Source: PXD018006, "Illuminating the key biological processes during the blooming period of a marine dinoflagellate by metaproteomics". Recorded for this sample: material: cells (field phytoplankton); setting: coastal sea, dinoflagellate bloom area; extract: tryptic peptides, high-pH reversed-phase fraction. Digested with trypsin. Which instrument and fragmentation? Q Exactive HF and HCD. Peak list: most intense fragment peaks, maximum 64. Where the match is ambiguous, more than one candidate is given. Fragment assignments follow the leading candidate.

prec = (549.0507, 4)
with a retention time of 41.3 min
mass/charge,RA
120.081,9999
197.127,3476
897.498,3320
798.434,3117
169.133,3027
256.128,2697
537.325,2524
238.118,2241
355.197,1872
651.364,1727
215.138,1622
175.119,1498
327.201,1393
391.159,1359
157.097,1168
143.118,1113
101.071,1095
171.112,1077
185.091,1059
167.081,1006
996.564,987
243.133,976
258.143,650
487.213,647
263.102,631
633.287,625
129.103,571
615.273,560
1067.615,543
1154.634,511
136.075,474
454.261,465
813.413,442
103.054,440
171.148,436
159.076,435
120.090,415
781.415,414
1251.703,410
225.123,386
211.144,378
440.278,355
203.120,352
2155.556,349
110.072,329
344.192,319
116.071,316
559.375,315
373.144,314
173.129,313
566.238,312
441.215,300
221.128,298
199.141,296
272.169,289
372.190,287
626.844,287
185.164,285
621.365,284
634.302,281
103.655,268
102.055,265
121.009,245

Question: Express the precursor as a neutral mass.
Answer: Take the m/z, subtract 1.00728, multiply what remains by 4, and you get 2192.174 Da.

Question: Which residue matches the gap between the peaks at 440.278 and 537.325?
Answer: The peaks are 97.047 apart, matching proline (P) with residue mass 97.053.

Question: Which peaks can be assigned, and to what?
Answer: imm Q at 101.071, a(1) at 102.055, imm H at 110.072, imm F at 120.081, int(AV-CO) at 143.118, int(PS-CO) at 157.097, int(SA) at 159.076, int(PS-H2O) at 167.081, int(PV-CO) at 169.133, int(AV) at 171.112, y(1) at 175.119, int(PS) at 185.091, int(PV) at 197.127, int(LP) at 211.144, a(2) at 215.138, b(2)-H2O at 225.123, int(PSA-H2O) at 238.118, b(2) at 243.133, int(PSA) at 256.128, int(SAV) at 258.143, int(FD) at 263.102, int(PSAV) at 355.197, b(3)-H2O at 372.190, int(FDQ) at 391.159, y(3) at 440.278, b(4)-H2O at 487.213, y(4) at 537.325, b(5)-H2O at 615.273, b(5) at 633.287, y(5) at 651.364, y(6)-NH3 at 781.415, y(6) at 798.434, y(7) at 897.498, y(8) at 996.564, y(9) at 1067.615, y(10) at 1154.634, y(11) at 1251.703

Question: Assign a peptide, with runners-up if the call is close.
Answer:
#1 ELFDQPVLPSAVVFNPHKR 99%

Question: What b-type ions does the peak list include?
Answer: b2 and b5.

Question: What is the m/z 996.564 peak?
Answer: The annotation at m/z 996.564 is y(8), which stands for the last 8 residues (VVFNPHKR), charge 1+.

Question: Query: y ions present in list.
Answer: y1, y3, y4, y5, y6, y7, y8, y9, y10 and y11.